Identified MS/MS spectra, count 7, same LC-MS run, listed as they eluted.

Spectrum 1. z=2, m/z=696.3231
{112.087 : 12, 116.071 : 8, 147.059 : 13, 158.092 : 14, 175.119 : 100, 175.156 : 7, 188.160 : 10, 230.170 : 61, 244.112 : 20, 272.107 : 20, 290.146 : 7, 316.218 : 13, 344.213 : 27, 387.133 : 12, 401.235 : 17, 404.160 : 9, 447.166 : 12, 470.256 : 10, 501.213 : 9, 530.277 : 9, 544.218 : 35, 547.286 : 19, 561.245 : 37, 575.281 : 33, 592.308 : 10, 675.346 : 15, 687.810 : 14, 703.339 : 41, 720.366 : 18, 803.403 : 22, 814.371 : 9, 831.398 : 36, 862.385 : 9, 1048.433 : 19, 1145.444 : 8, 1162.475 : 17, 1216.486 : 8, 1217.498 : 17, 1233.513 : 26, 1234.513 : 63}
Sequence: [+229.1629]-NGC[+71.0371]QQPC[+71.0371]DR
Assignment confidence: 90%
Peak identities:
{112.087 : 12 = Imm-R-NH3, 116.071 : 8 = unknown, 147.059 : 13 = unknown, 158.092 : 14 = y1-NH3, 175.119 : 100 = y1, 175.156 : 7 = unknown, 188.160 : 10 = unknown, 230.170 : 61 = cleaved tag, 244.112 : 20 = int PC[+71.0371]-CO, 272.107 : 20 = int PC[+71.0371], 290.146 : 7 = y2, 316.218 : 13 = a1, 344.213 : 27 = b1, 387.133 : 12 = int PC[+71.0371]D, 401.235 : 17 = b2, 404.160 : 9 = unknown, 447.166 : 12 = y3-NH3, 470.256 : 10 = unknown, 501.213 : 9 = unknown, 530.277 : 9 = unknown, 544.218 : 35 = y4-NH3, 547.286 : 19 = a3, 561.245 : 37 = y4, 575.281 : 33 = b3, 592.308 : 10 = unknown, 675.346 : 15 = a4, 687.810 : 14 = parent-NH3 2+, 703.339 : 41 = b4, 720.366 : 18 = unknown, 803.403 : 22 = a5, 814.371 : 9 = b5-NH3, 831.398 : 36 = b5, 862.385 : 9 = unknown, 1048.433 : 19 = y8, 1145.444 : 8 = unknown, 1162.475 : 17 = unknown, 1216.486 : 8 = unknown, 1217.498 : 17 = unknown, 1233.513 : 26 = unknown, 1234.513 : 63 = unknown}

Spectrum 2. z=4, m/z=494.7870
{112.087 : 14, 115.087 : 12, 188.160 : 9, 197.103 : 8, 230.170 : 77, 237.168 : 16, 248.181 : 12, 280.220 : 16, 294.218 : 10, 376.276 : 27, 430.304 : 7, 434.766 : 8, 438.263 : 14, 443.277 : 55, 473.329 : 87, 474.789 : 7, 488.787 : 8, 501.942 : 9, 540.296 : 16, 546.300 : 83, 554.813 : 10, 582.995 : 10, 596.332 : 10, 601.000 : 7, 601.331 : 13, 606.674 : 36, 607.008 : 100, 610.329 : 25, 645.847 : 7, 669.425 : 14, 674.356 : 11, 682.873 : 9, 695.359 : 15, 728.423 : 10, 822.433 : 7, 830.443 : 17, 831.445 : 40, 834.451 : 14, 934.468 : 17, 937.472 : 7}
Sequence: [+229.1629]-K[+229.1629]C[+71.0371]NTDQAGRPK[+229.1629]
Assignment confidence: 90%
Peak identities:
{112.087 : 14 = Imm-R-NH3, 115.087 : 12 = unknown, 188.160 : 9 = unknown, 197.103 : 8 = unknown, 230.170 : 77 = cleaved tag, 237.168 : 16 = y2 2+, 248.181 : 12 = unknown, 280.220 : 16 = unknown, 294.218 : 10 = b1 2+, 376.276 : 27 = y1, 430.304 : 7 = unknown, 434.766 : 8 = y6-NH3 2+, 438.263 : 14 = b3 2+, 443.277 : 55 = y6 2+, 473.329 : 87 = y2, 474.789 : 7 = unknown, 488.787 : 8 = b4 2+, 501.942 : 9 = b9 3+, 540.296 : 16 = unknown, 546.300 : 83 = b5 2+, 554.813 : 10 = unknown, 582.995 : 10 = unknown, 596.332 : 10 = unknown, 601.000 : 7 = unknown, 601.331 : 13 = unknown, 606.674 : 36 = unknown, 607.008 : 100 = unknown, 610.329 : 25 = b6 2+, 645.847 : 7 = b7 2+, 669.425 : 14 = y4-NH3, 674.356 : 11 = b8 2+, 682.873 : 9 = unknown, 695.359 : 15 = y10 2+, 728.423 : 10 = unknown, 822.433 : 7 = unknown, 830.443 : 17 = unknown, 831.445 : 40 = unknown, 834.451 : 14 = unknown, 934.468 : 17 = unknown, 937.472 : 7 = unknown}

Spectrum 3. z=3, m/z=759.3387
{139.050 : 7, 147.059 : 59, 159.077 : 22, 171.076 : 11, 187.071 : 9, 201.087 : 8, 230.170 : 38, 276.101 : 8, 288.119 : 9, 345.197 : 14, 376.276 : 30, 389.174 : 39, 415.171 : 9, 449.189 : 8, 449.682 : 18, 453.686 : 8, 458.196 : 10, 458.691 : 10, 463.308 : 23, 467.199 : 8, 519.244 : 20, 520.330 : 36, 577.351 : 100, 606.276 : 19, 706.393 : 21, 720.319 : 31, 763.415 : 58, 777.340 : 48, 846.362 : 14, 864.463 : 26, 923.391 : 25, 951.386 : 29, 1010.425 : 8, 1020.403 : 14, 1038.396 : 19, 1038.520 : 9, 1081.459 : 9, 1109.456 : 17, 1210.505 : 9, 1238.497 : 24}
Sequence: [+229.1629]-DC[+71.0371]SNGC[+71.0371]SAEC[+71.0371]TGEGGSK[+229.1629]
Assignment confidence: 90%
Peak identities:
{139.050 : 7 = unknown, 147.059 : 59 = unknown, 159.077 : 22 = int SA, 171.076 : 11 = unknown, 187.071 : 9 = int GE, 201.087 : 8 = int AE, 230.170 : 38 = cleaved tag, 276.101 : 8 = int C[+71.0371]T, 288.119 : 9 = int SAE, 345.197 : 14 = b1, 376.276 : 30 = y1, 389.174 : 39 = unknown, 415.171 : 9 = unknown, 449.189 : 8 = unknown, 449.682 : 18 = unknown, 453.686 : 8 = unknown, 458.196 : 10 = unknown, 458.691 : 10 = unknown, 463.308 : 23 = y2, 467.199 : 8 = unknown, 519.244 : 20 = b2, 520.330 : 36 = y3, 577.351 : 100 = y4, 606.276 : 19 = b3, 706.393 : 21 = y5, 720.319 : 31 = b4, 763.415 : 58 = y6, 777.340 : 48 = b5, 846.362 : 14 = unknown, 864.463 : 26 = y7, 923.391 : 25 = a6, 951.386 : 29 = b6, 1010.425 : 8 = unknown, 1020.403 : 14 = b7-H2O, 1038.396 : 19 = unknown, 1038.520 : 9 = unknown, 1081.459 : 9 = a8, 1109.456 : 17 = b8, 1210.505 : 9 = a9, 1238.497 : 24 = b9}

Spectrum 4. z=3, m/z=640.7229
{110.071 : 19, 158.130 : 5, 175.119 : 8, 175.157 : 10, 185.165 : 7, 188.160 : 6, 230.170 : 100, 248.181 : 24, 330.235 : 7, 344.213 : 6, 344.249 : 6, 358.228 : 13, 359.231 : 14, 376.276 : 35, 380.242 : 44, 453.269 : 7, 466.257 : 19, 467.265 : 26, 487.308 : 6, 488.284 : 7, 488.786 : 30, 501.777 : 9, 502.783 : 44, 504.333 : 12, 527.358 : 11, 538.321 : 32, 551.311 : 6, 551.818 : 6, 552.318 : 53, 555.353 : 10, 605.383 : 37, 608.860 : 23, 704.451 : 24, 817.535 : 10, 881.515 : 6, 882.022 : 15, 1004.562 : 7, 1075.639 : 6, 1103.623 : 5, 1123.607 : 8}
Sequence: [+229.1629]-GK[+229.1629]DC[+71.0371]AVIVTQK[+229.1629]
Assignment confidence: 90%
Peak identities:
{110.071 : 19 = unknown, 158.130 : 5 = unknown, 175.119 : 8 = unknown, 175.157 : 10 = unknown, 185.165 : 7 = unknown, 188.160 : 6 = unknown, 230.170 : 100 = cleaved tag, 248.181 : 24 = unknown, 330.235 : 7 = unknown, 344.213 : 6 = y4-NH3 2+, 344.249 : 6 = unknown, 358.228 : 13 = unknown, 359.231 : 14 = unknown, 376.276 : 35 = y1, 380.242 : 44 = b3 2+, 453.269 : 7 = unknown, 466.257 : 19 = unknown, 467.265 : 26 = b4 2+, 487.308 : 6 = y2-NH3, 488.284 : 7 = unknown, 488.786 : 30 = unknown, 501.777 : 9 = unknown, 502.783 : 44 = b5 2+, 504.333 : 12 = y2, 527.358 : 11 = unknown, 538.321 : 32 = unknown, 551.311 : 6 = unknown, 551.818 : 6 = unknown, 552.318 : 53 = b6 2+, 555.353 : 10 = unknown, 605.383 : 37 = y3, 608.860 : 23 = b7 2+, 704.451 : 24 = y4, 817.535 : 10 = y5, 881.515 : 6 = unknown, 882.022 : 15 = unknown, 1004.562 : 7 = b5, 1075.639 : 6 = a6, 1103.623 : 5 = b6, 1123.607 : 8 = unknown}

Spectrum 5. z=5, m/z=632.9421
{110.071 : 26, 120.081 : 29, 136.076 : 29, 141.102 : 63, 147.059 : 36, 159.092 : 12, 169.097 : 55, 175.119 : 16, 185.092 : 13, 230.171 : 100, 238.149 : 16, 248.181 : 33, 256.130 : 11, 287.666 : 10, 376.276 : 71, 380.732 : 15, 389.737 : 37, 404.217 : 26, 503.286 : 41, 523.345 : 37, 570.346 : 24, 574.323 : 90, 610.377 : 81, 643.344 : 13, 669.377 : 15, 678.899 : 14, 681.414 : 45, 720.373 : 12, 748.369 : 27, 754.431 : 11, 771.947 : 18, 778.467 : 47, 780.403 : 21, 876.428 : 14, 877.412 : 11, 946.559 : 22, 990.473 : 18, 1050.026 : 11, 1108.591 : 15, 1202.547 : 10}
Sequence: [+229.1629]-C[+71.0371]VAC[+71.0371]QNPDK[+229.1629]PSPSTSVPAPASFK[+229.1629]
Assignment confidence: 90%
Peak identities:
{110.071 : 26 = unknown, 120.081 : 29 = Imm-F, 136.076 : 29 = unknown, 141.102 : 63 = int PA-CO, 147.059 : 36 = unknown, 159.092 : 12 = unknown, 169.097 : 55 = int PA, 175.119 : 16 = unknown, 185.092 : 13 = int PS, 230.171 : 100 = cleaved tag, 238.149 : 16 = unknown, 248.181 : 33 = unknown, 256.130 : 11 = int PAS, 287.666 : 10 = unknown, 376.276 : 71 = y1, 380.732 : 15 = y5-H2O 2+, 389.737 : 37 = y5 2+, 404.217 : 26 = b1, 503.286 : 41 = b2, 523.345 : 37 = y2, 570.346 : 24 = int PDK[+229.1629], 574.323 : 90 = b3, 610.377 : 81 = y3, 643.344 : 13 = unknown, 669.377 : 15 = unknown, 678.899 : 14 = unknown, 681.414 : 45 = y4, 720.373 : 12 = a4, 748.369 : 27 = b4, 754.431 : 11 = int PDK[+229.1629]PS, 771.947 : 18 = unknown, 778.467 : 47 = y5, 780.403 : 21 = b9 2+, 876.428 : 14 = b5, 877.412 : 11 = unknown, 946.559 : 22 = y7, 990.473 : 18 = b6, 1050.026 : 11 = b15-NH3 2+, 1108.591 : 15 = unknown, 1202.547 : 10 = b8}

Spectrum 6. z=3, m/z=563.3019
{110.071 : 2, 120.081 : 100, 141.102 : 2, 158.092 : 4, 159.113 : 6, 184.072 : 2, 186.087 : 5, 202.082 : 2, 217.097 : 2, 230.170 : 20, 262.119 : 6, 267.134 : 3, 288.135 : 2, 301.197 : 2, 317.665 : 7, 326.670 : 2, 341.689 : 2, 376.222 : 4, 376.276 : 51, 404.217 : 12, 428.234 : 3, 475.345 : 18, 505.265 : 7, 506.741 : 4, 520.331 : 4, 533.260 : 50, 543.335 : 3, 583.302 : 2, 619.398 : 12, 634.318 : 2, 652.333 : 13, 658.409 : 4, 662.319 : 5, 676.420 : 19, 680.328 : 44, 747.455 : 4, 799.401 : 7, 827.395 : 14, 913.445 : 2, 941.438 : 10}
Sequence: [+229.1629]-C[+71.0371]EFFNAGGSVK[+229.1629]
Assignment confidence: 90%
Peak identities:
{110.071 : 2 = unknown, 120.081 : 100 = Imm-F, 141.102 : 2 = unknown, 158.092 : 4 = int NA-CO, 159.113 : 6 = unknown, 184.072 : 2 = int GGS-H2O, 186.087 : 5 = int NA, 202.082 : 2 = int GGS, 217.097 : 2 = unknown, 230.170 : 20 = cleaved tag, 262.119 : 6 = int FN, 267.134 : 3 = unknown, 288.135 : 2 = unknown, 301.197 : 2 = y4-H2O 2+, 317.665 : 7 = unknown, 326.670 : 2 = unknown, 341.689 : 2 = unknown, 376.222 : 4 = a1, 376.276 : 51 = y1, 404.217 : 12 = b1, 428.234 : 3 = unknown, 475.345 : 18 = y2, 505.265 : 7 = a2, 506.741 : 4 = unknown, 520.331 : 4 = unknown, 533.260 : 50 = b2, 543.335 : 3 = unknown, 583.302 : 2 = unknown, 619.398 : 12 = y4, 634.318 : 2 = unknown, 652.333 : 13 = a3, 658.409 : 4 = y5-H2O, 662.319 : 5 = b3-H2O, 676.420 : 19 = y5, 680.328 : 44 = b3, 747.455 : 4 = y6, 799.401 : 7 = a4, 827.395 : 14 = b4, 913.445 : 2 = a5, 941.438 : 10 = b5}

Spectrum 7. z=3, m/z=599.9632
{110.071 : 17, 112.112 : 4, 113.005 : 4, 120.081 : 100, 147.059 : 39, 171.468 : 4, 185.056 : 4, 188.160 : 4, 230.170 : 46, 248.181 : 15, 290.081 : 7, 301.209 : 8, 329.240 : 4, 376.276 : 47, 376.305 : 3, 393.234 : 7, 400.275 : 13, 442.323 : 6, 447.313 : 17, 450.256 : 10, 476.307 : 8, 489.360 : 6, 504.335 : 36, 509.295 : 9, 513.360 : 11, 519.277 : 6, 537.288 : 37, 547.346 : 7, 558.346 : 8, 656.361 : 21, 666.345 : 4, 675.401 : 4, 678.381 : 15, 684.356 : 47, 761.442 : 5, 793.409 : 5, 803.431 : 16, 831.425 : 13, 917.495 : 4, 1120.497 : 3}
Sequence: [+229.1629]-YGSFFC[+71.0371]DC[+71.0371]GAK[+229.1629]
Assignment confidence: 90%
Peak identities:
{110.071 : 17 = unknown, 112.112 : 4 = unknown, 113.005 : 4 = unknown, 120.081 : 100 = Imm-F, 147.059 : 39 = unknown, 171.468 : 4 = unknown, 185.056 : 4 = unknown, 188.160 : 4 = unknown, 230.170 : 46 = cleaved tag, 248.181 : 15 = unknown, 290.081 : 7 = int C[+71.0371]D, 301.209 : 8 = unknown, 329.240 : 4 = unknown, 376.276 : 47 = y1, 376.305 : 3 = unknown, 393.234 : 7 = b1, 400.275 : 13 = unknown, 442.323 : 6 = unknown, 447.313 : 17 = y2, 450.256 : 10 = b2, 476.307 : 8 = unknown, 489.360 : 6 = unknown, 504.335 : 36 = y3, 509.295 : 9 = a3, 513.360 : 11 = unknown, 519.277 : 6 = b3-H2O, 537.288 : 37 = b3, 547.346 : 7 = unknown, 558.346 : 8 = unknown, 656.361 : 21 = a4, 666.345 : 4 = b4-H2O, 675.401 : 4 = unknown, 678.381 : 15 = y4, 684.356 : 47 = b4, 761.442 : 5 = unknown, 793.409 : 5 = y5, 803.431 : 16 = a5, 831.425 : 13 = b5, 917.495 : 4 = unknown, 1120.497 : 3 = b7}

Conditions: The sample comes from Homo sapiens. The study asks how homozygous knockout of HBB in the human erythroid progenitor cell line HUDEP2 leads to up-regulation of HBG1/2 (fetal globin). Wild-type and HBB-knockout cells (three biological replicates each) were compared by ATAC-seq, RNA-seq, TMT-labelled proteomics and TiO2-enriched phosphoproteomics. Sample conditions: strain: HUDEP2; material: cells; mixed conditions: wild type and HBB knockout. Digest: trypsin. Fragmentation was carried out by HCD, with LTQ Orbitrap as the instrument.